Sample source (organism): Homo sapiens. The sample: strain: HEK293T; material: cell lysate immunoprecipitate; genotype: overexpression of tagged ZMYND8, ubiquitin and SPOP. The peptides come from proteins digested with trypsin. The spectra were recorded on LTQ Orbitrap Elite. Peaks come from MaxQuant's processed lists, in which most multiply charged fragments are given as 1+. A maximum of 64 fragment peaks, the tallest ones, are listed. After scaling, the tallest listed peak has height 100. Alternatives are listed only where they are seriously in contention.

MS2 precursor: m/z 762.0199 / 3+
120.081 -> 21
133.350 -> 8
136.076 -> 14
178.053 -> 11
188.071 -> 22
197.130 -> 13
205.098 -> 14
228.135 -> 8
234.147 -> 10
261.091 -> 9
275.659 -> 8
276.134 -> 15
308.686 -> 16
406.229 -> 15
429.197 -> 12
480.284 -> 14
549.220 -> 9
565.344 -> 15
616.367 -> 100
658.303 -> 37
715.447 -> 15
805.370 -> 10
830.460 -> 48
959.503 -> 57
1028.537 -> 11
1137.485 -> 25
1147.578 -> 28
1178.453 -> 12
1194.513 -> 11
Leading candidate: PTTETQFSNMGMEDVPLATSK
P(correct): 0.99
Mods: none
Elemental formula: C96H154N24O36S2
Share of listed intensity explained: 72%
Protein match: Spermatogenesis-associated serine-rich protein 2 (SPATS2, Q86XZ4)
Residues: 212-232
Peak labels:
immonium F	120.081
internal-VP	197.130
y2	234.147
internal-ME	261.091
internal-QF	276.134
y6(2+)	308.686
y4	406.229
b4	429.197
y6	616.367
b6	658.303
b7	805.370
y8	830.460
y9	959.503
b10	1137.485
y11	1147.578
b11	1194.513